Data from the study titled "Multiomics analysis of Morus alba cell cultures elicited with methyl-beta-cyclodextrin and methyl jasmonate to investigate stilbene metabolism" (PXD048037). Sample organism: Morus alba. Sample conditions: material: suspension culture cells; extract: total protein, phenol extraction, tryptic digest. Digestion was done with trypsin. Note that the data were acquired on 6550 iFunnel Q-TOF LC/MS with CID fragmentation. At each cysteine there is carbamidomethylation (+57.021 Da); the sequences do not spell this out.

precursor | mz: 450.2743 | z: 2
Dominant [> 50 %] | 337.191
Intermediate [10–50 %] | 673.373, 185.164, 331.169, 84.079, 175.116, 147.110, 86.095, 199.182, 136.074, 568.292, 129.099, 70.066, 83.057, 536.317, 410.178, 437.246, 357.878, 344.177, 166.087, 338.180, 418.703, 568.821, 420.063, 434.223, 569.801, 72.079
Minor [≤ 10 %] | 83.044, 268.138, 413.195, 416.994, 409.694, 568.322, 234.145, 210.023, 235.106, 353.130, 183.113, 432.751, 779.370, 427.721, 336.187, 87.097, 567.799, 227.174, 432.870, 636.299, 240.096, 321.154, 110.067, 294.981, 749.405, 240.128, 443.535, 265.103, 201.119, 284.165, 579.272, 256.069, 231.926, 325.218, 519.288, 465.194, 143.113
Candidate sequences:
1) LLHVVYR, strong, 90%
Modifications: none | Calculated monoisotopic mass: 898.5389 Da | Error: -5.4 ppm | Intensity explained: 36% | Protein: Lactoylglutathione lyase (L484_003661, W9RWM6) | Location: 85-91 | Measured neutral mass: 898.534 Da
Fragment assignments: Imm-V 72.079, Imm-L/I 86.095, Imm-H 110.067, Imm-Y 136.074, y1 175.116, a2 199.182, b2 227.174, y2-17 321.154, y5^2 337.191, y2 338.180, y3 437.246, y4-17 519.288, y4 536.317, y5 673.373